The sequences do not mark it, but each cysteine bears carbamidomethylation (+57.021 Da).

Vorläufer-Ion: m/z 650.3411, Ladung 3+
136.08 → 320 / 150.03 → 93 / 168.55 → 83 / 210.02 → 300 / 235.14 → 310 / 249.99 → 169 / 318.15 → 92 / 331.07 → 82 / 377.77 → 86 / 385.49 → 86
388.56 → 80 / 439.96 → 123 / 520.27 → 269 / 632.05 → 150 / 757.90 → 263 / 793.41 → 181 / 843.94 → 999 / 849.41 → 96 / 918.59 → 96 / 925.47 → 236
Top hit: VYTAPRPLMALTN[+0.9840]GKCR
Confidence: probable
Modified residues: deamidation on N13 | Elemental formula: C84H141N25O24S2 | Calculated monoisotopic mass: 1948.0023 Da | Error: -0.4 ppm | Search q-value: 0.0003 | Observed mass: 1948.001 Da | Residues the ladder does not order: P5-T12, G14-R17
Peak assignments: y15²⁺ = 843.94 | Imm-Y = 136.08 | a2 = 235.14 | y4 = 520.27 | y13²⁺ = 757.90 | y16²⁺ = 925.47 | y14²⁺ = 793.41 | y5²⁺ = 318.15

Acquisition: Organisms in this study: Leishmania tarentolae and Trypanosoma cruzi cruzi. The proteins had been digested by trypsin. The mass spectrometer was Q Exactive.